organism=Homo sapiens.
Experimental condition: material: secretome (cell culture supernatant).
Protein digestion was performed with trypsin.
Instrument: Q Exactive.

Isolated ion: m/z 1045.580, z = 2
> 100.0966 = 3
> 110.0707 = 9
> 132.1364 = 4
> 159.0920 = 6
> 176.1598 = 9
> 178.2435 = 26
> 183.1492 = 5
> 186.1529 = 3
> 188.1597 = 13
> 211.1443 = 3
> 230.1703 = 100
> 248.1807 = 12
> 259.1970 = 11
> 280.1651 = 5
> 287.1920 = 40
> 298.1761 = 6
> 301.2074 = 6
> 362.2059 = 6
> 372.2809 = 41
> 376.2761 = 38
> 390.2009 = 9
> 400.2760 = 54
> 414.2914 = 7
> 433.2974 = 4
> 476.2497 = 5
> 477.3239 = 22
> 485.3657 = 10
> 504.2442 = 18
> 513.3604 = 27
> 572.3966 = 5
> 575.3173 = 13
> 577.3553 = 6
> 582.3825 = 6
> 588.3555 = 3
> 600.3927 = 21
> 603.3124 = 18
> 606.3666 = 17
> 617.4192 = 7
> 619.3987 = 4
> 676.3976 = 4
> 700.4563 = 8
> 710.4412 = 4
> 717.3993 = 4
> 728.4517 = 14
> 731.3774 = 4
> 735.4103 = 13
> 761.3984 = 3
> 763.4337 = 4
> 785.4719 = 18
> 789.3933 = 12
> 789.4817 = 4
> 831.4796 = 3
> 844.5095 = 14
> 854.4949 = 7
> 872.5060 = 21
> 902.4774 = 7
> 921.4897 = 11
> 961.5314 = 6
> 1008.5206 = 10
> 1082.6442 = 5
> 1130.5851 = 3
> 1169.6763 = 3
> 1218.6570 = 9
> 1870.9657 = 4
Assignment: [TMT6plex]-GLLSQGSPLSWEETK[TMT6plex]
Certainty: 0.99
PTMs: a TMT 6/10/11-plex tag on the N-terminus and a TMT 6/10/11-plex tag on K15 | Matched intensity: 70% | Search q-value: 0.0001 | Organism: Homo sapiens | Measured neutral mass: 2089.145 Da | Residues whose order the peaks leave open: P8-L9
Assignments: 376.2761 y1, 477.3239 y2, 606.3666 y3, 735.4103 y4, 921.4897 y5, 1008.5206 y6, 1218.6570 y8, 287.1920 b1, 400.2760 b2, 513.3604 b3, 600.3927 b4, 728.4517 b5, 785.4719 b6, 872.5060 b7, 1082.6442 b9, 1169.6763 b10, 588.3555 y3-H2O, 717.3993 y4-H2O, 582.3825 b4-H2O, 710.4412 b5-H2O, 854.4949 b7-H2O, 259.1970 a1, 372.2809 a2, 485.3657 a3, 572.3966 a4, 700.4563 a5, 844.5095 a7, 183.1492 internal PL-CO, 211.1443 internal PL, 280.1651 internal SPL-H2O, 298.1761 internal SPL, 159.0920 Imm-W, 230.1703 cleaved tag